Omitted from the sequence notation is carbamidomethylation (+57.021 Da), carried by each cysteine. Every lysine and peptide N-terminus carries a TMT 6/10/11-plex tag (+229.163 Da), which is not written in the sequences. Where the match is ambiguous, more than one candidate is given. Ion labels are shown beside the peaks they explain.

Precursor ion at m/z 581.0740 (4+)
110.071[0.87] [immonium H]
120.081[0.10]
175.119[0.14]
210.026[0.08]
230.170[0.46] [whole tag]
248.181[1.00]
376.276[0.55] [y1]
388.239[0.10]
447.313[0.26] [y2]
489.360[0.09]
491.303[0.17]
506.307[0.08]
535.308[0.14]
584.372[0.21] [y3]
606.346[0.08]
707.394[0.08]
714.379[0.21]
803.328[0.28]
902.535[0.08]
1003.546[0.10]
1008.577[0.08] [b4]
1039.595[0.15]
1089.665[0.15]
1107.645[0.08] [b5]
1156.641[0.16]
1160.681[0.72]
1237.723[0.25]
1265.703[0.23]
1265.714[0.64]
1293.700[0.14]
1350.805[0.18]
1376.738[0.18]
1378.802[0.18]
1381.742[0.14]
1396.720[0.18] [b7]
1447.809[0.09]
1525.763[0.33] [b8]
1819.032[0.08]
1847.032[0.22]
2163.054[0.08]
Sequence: KYEEVCEEVLHAK (0.99)
Mods: only the fixed ones; Chemical formula: C95[13C]12H172N21[15N]3O30S; Error: -1.6 ppm; Explained intensity: 32%; Source protein: Uveal autoantigen with coiled-coil domains and ankyrin repeats (UACA, Q9BZF9); Position in protein: 1253-1265; Precursor neutral mass: 2320.267 Da

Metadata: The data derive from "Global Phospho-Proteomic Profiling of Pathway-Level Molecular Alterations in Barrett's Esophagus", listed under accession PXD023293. In terms of species, the sample is from Homo sapiens. Conditions of this sample: material: esophageal biopsy; multiplexed: Barrett's esophagus, paired adjacent normal and non-Barrett's control biopsies. The enzyme used for digestion was trypsin. Acquisition instrument: Q Exactive HF-X. The peak lists were processed by MaxQuant, which moves fragments of known charge to their 1+ m/z.